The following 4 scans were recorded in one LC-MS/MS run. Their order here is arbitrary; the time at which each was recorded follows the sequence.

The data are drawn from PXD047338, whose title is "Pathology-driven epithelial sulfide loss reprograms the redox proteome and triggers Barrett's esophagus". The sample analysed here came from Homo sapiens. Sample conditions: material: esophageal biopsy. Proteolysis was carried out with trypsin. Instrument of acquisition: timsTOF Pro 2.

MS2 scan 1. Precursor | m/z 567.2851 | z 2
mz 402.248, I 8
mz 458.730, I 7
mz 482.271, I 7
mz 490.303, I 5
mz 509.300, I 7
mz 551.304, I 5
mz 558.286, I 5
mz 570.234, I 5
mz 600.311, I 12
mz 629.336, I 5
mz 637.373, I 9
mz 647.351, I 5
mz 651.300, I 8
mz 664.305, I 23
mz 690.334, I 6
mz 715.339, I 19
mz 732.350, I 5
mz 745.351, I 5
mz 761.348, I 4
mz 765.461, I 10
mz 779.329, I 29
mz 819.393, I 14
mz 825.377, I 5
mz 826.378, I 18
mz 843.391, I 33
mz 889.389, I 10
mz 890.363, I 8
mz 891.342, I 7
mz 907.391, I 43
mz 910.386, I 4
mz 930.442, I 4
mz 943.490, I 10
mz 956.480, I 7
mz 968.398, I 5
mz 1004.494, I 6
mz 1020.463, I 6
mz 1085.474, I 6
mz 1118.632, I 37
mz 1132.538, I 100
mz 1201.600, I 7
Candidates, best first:
1. LLQDM[Oxidation]DINR (prob. 99%)
Explained peaks: 402.248: y3; 558.286: parent-H2O++; 600.311: y5-CH4SO; 664.305: y5; 779.329: y6; 843.391: y7-CH4SO; 889.389: y7-H2O; 890.363: y7-NH3; 907.391: y7; 956.480: y8-CH4SO; 1020.463: y8
Retention time: 32.0 min

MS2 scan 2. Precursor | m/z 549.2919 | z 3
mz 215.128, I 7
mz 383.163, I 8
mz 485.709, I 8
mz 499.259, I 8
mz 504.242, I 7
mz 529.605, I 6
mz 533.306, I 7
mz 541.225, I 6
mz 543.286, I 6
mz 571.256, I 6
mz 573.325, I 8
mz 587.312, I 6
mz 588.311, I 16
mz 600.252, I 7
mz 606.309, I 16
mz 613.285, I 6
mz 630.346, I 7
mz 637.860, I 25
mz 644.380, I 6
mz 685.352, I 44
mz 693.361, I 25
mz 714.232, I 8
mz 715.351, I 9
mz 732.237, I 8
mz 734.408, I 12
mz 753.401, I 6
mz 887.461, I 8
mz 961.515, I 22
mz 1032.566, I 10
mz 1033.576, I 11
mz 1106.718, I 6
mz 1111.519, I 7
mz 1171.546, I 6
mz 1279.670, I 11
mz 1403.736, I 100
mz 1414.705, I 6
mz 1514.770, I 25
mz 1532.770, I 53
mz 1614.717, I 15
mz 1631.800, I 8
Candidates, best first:
1. LEEELANLKDESKK (prob. 99%)
Explained peaks: 543.286: parent-H2O+++; 573.325: y10++; 606.309: y5; 637.860: y11++; 685.352: b6; 693.361: y12-H2O++; 734.408: y6; 961.515: y8; 1032.566: y9; 1033.576: y9 13C; 1403.736: y12; 1514.770: y13-H2O; 1532.770: y13
Retention time: 38.5 min

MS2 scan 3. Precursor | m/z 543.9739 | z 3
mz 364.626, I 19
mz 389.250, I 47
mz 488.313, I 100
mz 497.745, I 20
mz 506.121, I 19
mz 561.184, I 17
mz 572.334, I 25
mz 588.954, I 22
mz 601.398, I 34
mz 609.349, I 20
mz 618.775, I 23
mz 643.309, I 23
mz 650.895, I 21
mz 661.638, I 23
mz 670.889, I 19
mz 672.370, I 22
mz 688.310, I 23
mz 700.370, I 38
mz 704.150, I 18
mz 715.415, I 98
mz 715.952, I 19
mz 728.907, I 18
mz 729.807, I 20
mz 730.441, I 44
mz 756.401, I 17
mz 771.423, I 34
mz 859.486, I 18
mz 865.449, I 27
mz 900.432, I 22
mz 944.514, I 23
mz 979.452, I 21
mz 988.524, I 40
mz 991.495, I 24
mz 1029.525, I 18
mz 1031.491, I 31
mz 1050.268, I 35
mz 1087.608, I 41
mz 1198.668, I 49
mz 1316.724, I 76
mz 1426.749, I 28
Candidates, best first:
1. AELTKVEEEIVTLR (prob. 99%)
Explained peaks: 389.250: y3; 488.313: y4; 601.398: y5; 715.415: y12++; 730.441: y6; 771.423: b7; 859.486: y7; 988.524: y8; 1029.525: b9; 1087.608: y9; 1198.668: y10-NH3; 1316.724: y11
Retention time: 87.5 min

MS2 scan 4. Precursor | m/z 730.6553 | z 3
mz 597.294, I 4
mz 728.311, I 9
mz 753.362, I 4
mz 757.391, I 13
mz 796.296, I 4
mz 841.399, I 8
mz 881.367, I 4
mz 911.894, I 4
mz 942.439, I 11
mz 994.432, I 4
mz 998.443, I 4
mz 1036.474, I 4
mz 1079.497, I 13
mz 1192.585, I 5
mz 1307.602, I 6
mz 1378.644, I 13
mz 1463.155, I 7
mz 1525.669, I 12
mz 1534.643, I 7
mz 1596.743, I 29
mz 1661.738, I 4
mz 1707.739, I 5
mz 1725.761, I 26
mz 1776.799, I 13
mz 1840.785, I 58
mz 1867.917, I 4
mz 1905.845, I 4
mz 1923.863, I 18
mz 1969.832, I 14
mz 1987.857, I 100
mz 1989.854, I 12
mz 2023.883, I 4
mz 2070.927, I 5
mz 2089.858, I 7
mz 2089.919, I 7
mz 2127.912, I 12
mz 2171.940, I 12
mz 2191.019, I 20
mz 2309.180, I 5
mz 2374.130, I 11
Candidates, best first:
1. TTFDEAM[Oxidation]ADLHTLSEDSYK (prob. 99%)
Explained peaks: 728.311: y6; 841.399: y7; 911.894: y16-H2O++; 942.439: y8; 994.432: y17++; 1079.497: y9; 1192.585: y10; 1307.602: y11; 1378.644: y12; 1525.669: y13; 1707.739: y15-H2O; 1725.761: y15; 1776.799: y16-CH4SO; 1840.785: y16; 1923.863: y17-CH4SO; 1969.832: y17-H2O; 1987.857: y17
Retention time: 78.3 min